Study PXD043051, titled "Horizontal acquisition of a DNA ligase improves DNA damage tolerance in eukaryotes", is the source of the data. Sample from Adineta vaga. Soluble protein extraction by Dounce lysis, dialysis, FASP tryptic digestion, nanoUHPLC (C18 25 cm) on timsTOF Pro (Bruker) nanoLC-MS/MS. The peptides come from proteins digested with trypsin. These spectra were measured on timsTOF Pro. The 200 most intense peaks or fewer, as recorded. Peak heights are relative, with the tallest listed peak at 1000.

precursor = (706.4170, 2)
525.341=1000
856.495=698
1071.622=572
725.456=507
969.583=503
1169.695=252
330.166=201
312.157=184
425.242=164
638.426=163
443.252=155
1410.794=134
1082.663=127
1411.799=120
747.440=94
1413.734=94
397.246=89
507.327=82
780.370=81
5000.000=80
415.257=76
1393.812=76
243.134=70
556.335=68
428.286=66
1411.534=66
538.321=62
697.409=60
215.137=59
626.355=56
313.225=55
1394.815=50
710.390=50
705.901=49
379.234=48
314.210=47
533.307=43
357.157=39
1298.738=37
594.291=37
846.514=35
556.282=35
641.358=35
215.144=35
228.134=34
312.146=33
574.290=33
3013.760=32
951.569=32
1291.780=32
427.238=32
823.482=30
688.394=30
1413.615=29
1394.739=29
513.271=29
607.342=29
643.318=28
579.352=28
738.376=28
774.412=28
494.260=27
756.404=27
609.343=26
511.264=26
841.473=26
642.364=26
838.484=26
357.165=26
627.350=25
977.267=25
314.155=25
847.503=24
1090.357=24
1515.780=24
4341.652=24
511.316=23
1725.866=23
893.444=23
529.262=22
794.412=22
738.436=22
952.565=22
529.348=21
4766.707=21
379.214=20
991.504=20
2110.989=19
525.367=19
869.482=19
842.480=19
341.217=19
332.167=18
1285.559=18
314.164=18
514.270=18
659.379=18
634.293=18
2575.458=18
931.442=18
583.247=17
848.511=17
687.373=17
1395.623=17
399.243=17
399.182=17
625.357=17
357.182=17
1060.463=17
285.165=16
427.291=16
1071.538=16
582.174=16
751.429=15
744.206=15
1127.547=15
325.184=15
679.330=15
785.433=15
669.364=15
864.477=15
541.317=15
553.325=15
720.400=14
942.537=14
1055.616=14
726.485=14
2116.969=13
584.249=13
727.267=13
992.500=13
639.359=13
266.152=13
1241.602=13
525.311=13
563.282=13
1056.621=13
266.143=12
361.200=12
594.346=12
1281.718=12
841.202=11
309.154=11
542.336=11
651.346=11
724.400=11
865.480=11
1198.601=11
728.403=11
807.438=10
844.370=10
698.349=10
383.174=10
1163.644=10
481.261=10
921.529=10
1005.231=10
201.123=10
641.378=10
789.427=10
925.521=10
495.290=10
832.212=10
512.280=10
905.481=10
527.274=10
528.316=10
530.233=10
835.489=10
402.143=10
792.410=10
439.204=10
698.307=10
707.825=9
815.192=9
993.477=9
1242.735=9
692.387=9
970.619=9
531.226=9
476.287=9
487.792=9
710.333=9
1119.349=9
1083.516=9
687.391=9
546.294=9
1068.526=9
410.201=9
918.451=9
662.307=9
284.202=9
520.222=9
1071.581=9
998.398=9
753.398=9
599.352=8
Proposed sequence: IESILMSLPPLAK
Estimated confidence: 0.99
Alternatives: none in contention
Precursor mass error: +2.7 ppm
Explained intensity: 54%
Neutral mass: 1410.819 Da
Order taken from the database: P10-K13
Fragment assignments:
| m/z | ion |
|---|---|
| 201.123 | y2-NH3 |
| 215.137 | a2 |
| 243.134 | b2 |
| 312.157 | b3-H2O |
| 313.225 | y3-H2O |
| 314.155 | int. LMS-H2O |
| 314.210 | y3-NH3 |
| 330.166 | b3 |
| 332.167 | int. LMS |
| 379.234 | int. PPLA |
| 415.257 | a4 |
| 425.242 | b4-H2O |
| 428.286 | y4 |
| 443.252 | b4 |
| 476.287 | y9-H2O++ |
| 525.341 | y5 |
| 538.321 | b5-H2O |
| 556.335 | b5 |
| 638.426 | y6 |
| 641.358 | y12-NH3++ |
| 659.379 | a6 |
| 669.364 | b6-H2O |
| 687.373 | b6 |
| 697.409 | precursor-H2O++ |
| 725.456 | y7 |
| 756.404 | b7-H2O |
| 774.412 | b7 |
| 838.484 | y8-H2O |
| 856.495 | y8 |
| 869.482 | b8-H2O |
| 951.569 | y9-H2O |
| 952.565 | y9-H2O 13C |
| 969.583 | y9 |
| 1082.663 | y10 |
| 1169.695 | y11 |
| 1281.718 | y12-NH3 |
| 1298.738 | y12 |